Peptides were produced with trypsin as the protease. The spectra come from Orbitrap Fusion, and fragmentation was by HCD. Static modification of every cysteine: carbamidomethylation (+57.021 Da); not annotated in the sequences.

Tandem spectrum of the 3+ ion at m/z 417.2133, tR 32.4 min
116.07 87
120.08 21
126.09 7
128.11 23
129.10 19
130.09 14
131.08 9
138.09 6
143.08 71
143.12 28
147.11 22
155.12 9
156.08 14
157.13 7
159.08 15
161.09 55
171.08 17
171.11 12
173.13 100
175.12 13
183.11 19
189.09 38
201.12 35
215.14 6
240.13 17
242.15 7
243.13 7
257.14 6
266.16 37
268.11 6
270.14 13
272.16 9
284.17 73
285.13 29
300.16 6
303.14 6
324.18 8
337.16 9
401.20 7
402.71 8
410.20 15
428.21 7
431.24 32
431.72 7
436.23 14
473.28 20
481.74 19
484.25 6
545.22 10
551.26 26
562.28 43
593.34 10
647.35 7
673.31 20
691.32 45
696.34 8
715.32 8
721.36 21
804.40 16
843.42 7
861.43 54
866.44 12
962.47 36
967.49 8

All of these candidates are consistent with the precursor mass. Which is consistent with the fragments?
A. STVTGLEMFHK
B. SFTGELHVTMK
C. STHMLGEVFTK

Answer: A, STVTGLEMFHK.

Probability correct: 99%
Fragment matches: 120.08 -> imm F | 129.10 -> y(1)-18 | 130.09 -> y(1)-17 | 131.08 -> int. TG-28 | 143.12 -> int. GL-28 | 147.11 -> y(1) | 159.08 -> int. TG | 161.09 -> a(2) | 171.08 -> b(2)-18 | 171.11 -> int. GL | 173.13 -> int. TV-28 | 183.11 -> int. TV-18 | 189.09 -> b(2) | 201.12 -> int. TV | 215.14 -> int. LE-28 | 243.13 -> int. LE | 257.14 -> int. FH-28 | 266.16 -> y(2)-18 | 270.14 -> b(3)-18 | 272.16 -> int. TGL | 284.17 -> y(2) | 285.13 -> int. FH | 300.16 -> int. GLE | 337.16 -> y(5)-18^2 | 401.20 -> int. TGLE | 402.71 -> y(6)^2 | 428.21 -> b(5)-18 | 431.24 -> y(3) | 481.74 -> y(8)^2 | 545.22 -> int. EMFH | 562.28 -> y(4) | 673.31 -> y(5)-18 | 691.32 -> y(5) | 804.40 -> y(6) | 843.42 -> y(7)-18 | 861.43 -> y(7) | 962.47 -> y(8)